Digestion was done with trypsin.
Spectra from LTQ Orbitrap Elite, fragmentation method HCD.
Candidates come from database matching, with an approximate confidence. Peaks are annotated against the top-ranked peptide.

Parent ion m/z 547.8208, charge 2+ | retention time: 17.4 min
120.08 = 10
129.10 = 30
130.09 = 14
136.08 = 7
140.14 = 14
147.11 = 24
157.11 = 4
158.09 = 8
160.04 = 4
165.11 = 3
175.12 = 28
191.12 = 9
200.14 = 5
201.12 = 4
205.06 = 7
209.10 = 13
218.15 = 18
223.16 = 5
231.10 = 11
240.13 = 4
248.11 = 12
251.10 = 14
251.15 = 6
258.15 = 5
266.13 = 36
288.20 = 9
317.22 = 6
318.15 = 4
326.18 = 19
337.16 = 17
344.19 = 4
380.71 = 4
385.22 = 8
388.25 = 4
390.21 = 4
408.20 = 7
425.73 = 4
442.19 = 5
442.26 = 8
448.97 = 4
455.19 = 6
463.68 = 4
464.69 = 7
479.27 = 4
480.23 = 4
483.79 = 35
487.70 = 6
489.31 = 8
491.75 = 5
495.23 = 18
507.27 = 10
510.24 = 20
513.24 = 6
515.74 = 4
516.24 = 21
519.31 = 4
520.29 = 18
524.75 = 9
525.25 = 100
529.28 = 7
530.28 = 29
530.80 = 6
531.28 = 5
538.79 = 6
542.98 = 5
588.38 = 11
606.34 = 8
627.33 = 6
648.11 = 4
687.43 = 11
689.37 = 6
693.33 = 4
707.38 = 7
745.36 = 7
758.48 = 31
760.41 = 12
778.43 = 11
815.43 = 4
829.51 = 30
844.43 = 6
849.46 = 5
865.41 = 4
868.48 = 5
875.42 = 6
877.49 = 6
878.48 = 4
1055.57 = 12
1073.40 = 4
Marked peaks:
* 147.11 = y_1
* 218.15 = y_2
* 317.22 = y_3
* 388.25 = y_4
* 489.31 = y_5
* 588.38 = y_6
* 687.43 = y_7
* 758.48 = y_8
* 829.51 = y_9
* 483.79 = y_10^2
* 519.31 = y_11^2
* 266.13 = b_3
* 337.16 = b_4
* 408.20 = b_5
* 507.27 = b_6
* 606.34 = b_7
* 707.38 = b_8
* 778.43 = b_9
* 877.49 = b_10
* 129.10 = y_1-H2O
* 130.09 = y_1-NH3
* 200.14 = y_2-H2O
* 201.12 = y_2-NH3
* 248.11 = b_3-H2O
* 689.37 = b_8-H2O
* 760.41 = b_9-H2O
* 380.71 = b_9-H2O^2
* 479.27 = a_6
Peptide: GAHAAVVTAVAK [0.99]
Theoretical neutral mass: 1093.6244 Da; Precursor error: +2.4 ppm; Share of listed intensity explained: 39%; Backbone bonds with an ion: 11 of 11; Specificity: one end was not made by the enzyme; Stretches of unproven order: none